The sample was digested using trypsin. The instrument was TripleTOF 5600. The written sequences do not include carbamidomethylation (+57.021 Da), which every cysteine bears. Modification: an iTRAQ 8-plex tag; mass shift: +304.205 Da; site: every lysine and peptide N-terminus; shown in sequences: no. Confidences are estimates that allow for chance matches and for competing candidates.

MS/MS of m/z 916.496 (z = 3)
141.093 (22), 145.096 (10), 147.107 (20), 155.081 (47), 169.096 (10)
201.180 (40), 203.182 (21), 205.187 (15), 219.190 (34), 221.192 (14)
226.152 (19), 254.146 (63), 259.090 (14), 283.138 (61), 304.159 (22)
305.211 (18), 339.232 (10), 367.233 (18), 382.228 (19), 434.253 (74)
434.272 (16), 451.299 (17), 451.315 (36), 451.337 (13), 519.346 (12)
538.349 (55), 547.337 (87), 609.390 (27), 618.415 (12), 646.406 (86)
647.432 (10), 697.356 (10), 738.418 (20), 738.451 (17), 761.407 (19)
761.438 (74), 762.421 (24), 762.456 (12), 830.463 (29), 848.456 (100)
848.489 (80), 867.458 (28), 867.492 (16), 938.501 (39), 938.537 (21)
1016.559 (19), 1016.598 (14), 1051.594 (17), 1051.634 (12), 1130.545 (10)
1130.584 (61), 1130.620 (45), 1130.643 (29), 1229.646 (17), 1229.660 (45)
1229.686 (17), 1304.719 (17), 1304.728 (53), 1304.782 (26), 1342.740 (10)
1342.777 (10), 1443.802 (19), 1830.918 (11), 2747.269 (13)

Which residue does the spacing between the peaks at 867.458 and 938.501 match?
Gap of 71.043 observed, consistent with residue mass 71.037 for alanine (A).

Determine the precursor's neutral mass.
First m/z − 1.00728, then × 3: 2746.466 Da.

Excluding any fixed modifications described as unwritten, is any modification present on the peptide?
Yes, it bears deamidation on N4.

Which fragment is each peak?
155.081 = internal PG, 169.096 = internal PA, 254.146 = internal PGV, 259.090 = internal EE, 283.138 = internal PAN, 305.211 = tag ion, 367.233 = internal PGVL, 434.253 = b1, 451.315 = y1, 519.346 = a2, 538.349 = y2, 547.337 = b2, 609.390 = y3, 618.415 = a3, 646.406 = b3, 738.418 = y4, 761.438 = b4, 830.463 = b5-H2O, 848.456 = b5, 867.458 = y5, 938.501 = y6, 1016.559 = b7, 1051.594 = y7, 1130.584 = b8, 1229.660 = b9, 1304.728 = y10, 1342.740 = b10, 1443.802 = b11

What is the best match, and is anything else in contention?
ELVN[Deamidated]SPANVLTPGVLAEEASK (99%)